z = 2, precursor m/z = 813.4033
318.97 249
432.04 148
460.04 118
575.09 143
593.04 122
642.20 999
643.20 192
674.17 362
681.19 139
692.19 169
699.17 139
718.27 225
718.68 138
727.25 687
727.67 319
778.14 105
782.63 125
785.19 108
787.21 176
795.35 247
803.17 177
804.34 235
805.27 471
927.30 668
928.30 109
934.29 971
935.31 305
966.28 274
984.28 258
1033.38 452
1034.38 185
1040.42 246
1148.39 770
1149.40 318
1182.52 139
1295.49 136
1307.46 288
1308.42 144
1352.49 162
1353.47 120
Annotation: y3 318.97 | y4 432.04 | y6 642.20 | y7 805.27 | y8 934.29 | y9 1033.38 | y10 1148.39 | y11 1295.49 | y12 1352.49 | y13²⁺ 727.25 | b6 593.04 | b7 692.19 | b9 984.28 | b12 1307.46 | y7-H2O 787.21 | y13-H2O²⁺ 718.27 | b5-H2O 460.04 | b6-H2O 575.09 | b7-H2O 674.17 | b8-H2O 803.17 | b9-H2O 966.28 | precursor-H2O²⁺ 804.34 | y6 M+1 643.20 | y8 M+1 935.31 | y9 M+1 1034.38 | y10 M+1 1149.40 | b12 M+1 1308.42 | y12 M+1 1353.47
Candidate: TATGFDVEYPLIGDK - 99%
Chemical formula: C74H112N16O25; Share of listed intensity explained: 78%; Measured neutral mass: 1624.792 Da

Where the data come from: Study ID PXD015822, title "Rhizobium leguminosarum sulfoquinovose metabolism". Taxonomy: Rhizobium cf. leguminosarum. Experimental condition: material: whole cell lysate; treatment: sulfoquinovose. Proteolysis: trypsin. How were the spectra acquired? On LTQ Orbitrap Elite, using CID. Fragment tolerance: 0.5 m/z.